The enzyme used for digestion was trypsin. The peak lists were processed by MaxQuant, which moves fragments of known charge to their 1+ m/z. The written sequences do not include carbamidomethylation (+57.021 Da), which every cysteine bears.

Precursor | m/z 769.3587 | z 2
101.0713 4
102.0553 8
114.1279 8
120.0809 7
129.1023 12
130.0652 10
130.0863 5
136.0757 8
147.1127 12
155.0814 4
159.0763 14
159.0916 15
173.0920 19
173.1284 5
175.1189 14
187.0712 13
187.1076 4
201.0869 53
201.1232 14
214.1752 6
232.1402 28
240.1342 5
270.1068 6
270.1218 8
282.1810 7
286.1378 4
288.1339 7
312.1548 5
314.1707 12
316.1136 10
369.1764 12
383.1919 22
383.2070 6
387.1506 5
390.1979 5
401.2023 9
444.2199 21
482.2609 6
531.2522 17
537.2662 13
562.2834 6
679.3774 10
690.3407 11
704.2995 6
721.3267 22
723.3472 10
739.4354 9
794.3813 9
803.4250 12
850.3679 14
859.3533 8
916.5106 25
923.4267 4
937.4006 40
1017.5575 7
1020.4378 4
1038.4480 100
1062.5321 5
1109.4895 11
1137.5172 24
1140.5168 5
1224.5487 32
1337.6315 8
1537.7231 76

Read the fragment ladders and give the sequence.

Precursor m/z 769.3587, charge 2+, neutral mass 1536.703 Da.

Take water plus a proton (19.018) as the start and read the y series from the C-terminus:
y1 175.1189: +156.1011 = R
y2 232.1402: +57.0213 = G
y4 444.2199: +212.0797 = possibly D + P (order not shown)
y5 531.2522: +87.0323 = S
y6 721.3267: +190.0745 = W(+3.99)
y7 850.3679: +129.0412 = E
y8 937.4006: +87.0327 = S
y9 1038.4480: +101.0474 = T
y10 1137.5172: +99.0692 = V
y11 1224.5487: +87.0315 = S
y12 1337.6315: +113.0828 = L/I
Difference between MH+ and the last y ion: 200.08 = possibly A + E (order not shown)

b series (read from the N-terminus; start 1.007, a proton):
b2 201.0869: +200.0796 = possibly A + E (order not shown)
b3 314.1707: +113.0838 = L/I
b4 401.2023: +87.0316 = S

Result: (200.0796 Da)LSVTSEW(+3.99)S(212.0797 Da)GR, incomplete where a mass is shown. Each L may be isoleucine.

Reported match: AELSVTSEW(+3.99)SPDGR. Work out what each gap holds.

The gap of 200.0796 is AE, calculated 200.080.
The gap of 212.0797 is PD, calculated 212.080.
Total: 1536.706 Da calculated, 1536.703 Da from the precursor.

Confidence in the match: probable, 90%
Annotation: 175.1189 [y1+], 232.1402 [y2+], 444.2199 [y4+], 531.2522 [y5+], 721.3267 [y6+], 850.3679 [y7+], 937.4006 [y8+], 1038.4480 [y9+], 1137.5172 [y10+], 1224.5487 [y11+], 1337.6315 [y12+], 201.0869 [b2+], 314.1707 [b3+], 401.2023 [b4+], 704.2995 [y6-NH3+], 1020.4378 [y9-H2O+], 383.1919 [b4-H2O+], 482.2609 [b5-H2O+], 173.0920 [a2+], 173.1284 [internal-LS-CO], 187.1076 [internal-SV], 201.1232 [internal-LS], 270.1068 [internal-PDG], 102.0553 [imm. E], 159.0916 [imm. W]